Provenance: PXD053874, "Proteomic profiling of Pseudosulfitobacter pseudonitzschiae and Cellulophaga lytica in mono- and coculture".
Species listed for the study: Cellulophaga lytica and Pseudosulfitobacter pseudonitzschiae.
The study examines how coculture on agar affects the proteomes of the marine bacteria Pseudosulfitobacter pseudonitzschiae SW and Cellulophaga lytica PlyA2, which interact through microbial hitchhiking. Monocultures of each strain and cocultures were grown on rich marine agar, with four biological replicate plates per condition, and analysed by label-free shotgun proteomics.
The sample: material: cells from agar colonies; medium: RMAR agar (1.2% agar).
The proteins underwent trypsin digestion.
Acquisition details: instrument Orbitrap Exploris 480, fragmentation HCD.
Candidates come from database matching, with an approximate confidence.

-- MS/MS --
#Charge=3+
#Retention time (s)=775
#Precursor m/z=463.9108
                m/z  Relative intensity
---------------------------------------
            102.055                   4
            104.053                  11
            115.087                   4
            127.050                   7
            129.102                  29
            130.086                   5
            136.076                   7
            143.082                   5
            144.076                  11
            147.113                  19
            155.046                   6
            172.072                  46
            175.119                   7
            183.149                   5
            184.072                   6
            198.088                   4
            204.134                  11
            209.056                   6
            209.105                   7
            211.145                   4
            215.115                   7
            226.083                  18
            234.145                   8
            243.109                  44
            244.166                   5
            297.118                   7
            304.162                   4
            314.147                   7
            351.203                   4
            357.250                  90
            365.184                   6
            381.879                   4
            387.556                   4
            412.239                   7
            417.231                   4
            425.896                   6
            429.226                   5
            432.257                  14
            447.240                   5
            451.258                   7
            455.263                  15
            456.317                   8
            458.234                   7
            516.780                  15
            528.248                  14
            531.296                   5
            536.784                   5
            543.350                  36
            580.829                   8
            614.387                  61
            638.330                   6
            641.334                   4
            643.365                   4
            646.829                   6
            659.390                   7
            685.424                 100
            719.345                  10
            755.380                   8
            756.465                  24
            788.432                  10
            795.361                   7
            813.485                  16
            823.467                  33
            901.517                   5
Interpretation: NDKMIENIKER
Assignment confidence: 90%
Chemical formula: C57H100N18O20S
Theoretical neutral mass: 1388.7082 Da
Error: +1.7 ppm
Bonds covered: 9 of 10
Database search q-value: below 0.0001
From protein: Short-chain dehydrogenase/reductase SDR (Celly_3168, F0REH0)
Order taken from the database: N7-I8
Fragment assignments: imm. E (102.055), imm. M (104.053), y1 (175.119), y2 (304.162), y9 3+ (387.556), y10 3+ (425.896), y3 (432.257), y7 2+ (451.258), precursor-NH3 3+ (458.234), y8 2+ (516.780), y9 2+ (580.829), y10 2+ (638.330), y5 (659.390), y6 (788.432), y7 (901.517)
Probable co-eluting peptide: NGAAASVPLK (2+), giving y1 (147.113), b2 (172.072), b3 (243.109), b4 (314.147), y3 (357.250), y4 (456.317), y5 (543.350), y6 (614.387), y7 (685.424), y8 (756.465), y9 (813.485)